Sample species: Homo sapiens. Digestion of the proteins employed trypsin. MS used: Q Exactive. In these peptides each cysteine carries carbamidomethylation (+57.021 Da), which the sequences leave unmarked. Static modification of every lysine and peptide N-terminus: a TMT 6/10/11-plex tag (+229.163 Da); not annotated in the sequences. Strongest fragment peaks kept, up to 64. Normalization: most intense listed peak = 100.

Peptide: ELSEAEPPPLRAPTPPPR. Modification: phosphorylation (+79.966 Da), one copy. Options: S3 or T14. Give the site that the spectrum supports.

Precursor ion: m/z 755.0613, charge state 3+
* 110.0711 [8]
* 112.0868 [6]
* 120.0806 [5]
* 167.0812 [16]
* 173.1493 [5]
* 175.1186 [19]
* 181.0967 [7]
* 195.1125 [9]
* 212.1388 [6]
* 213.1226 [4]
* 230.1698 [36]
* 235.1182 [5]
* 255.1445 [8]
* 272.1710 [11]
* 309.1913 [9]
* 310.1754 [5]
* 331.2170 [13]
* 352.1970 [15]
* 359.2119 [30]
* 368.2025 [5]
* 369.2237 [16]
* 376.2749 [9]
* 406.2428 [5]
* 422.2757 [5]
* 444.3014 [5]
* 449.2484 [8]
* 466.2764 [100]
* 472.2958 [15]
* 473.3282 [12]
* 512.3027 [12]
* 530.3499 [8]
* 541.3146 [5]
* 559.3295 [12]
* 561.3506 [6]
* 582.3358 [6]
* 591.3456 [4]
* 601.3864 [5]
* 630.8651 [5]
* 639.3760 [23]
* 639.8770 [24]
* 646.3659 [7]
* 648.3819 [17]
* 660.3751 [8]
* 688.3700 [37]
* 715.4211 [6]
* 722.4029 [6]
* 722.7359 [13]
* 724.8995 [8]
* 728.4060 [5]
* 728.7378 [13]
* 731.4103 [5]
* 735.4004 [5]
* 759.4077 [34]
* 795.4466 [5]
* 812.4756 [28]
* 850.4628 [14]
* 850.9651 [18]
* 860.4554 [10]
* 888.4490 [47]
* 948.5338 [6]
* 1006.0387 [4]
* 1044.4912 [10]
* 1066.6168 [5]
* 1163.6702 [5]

The modified residue is T14: ELSEAEPPPLRAPT(ph)PPPR. On the basis of b4 at 688.3700, b5 at 759.4077 and b6 at 888.4490, the site that fits is T14, not S3.

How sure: very high, 99%
What each peak is: 112.0868 [imm(R-NH3)] | 175.1186 [y1] | 195.1125 [int(PP)] | 230.1698 [intact tag] | 255.1445 [y2-NH3] | 272.1710 [y2] | 331.2170 [a1] | 352.1970 [y3-NH3] | 359.2119 [b1] | 369.2237 [y3] | 444.3014 [a2] | 449.2484 [y4-NH3] | 466.2764 [y4] | 472.2958 [b2] | 541.3146 [b3-H2O] | 559.3295 [b3] | 561.3506 [int(PPPLR)] | 639.3760 [y12-H3PO4++] | 639.8770 [y12-H3PO4++ 13C] | 646.3659 [y6-H3PO4] | 660.3751 [a4] | 688.3700 [b4] | 722.4029 [p-H3PO4+++] | 722.7359 [p-H3PO4+++ 13C] | 724.8995 [b11++] | 731.4103 [a5] | 759.4077 [b5] | 850.4628 [b14-H3PO4++] | 850.9651 [b14-H3PO4++ 13C] | 860.4554 [a6] | 888.4490 [b6]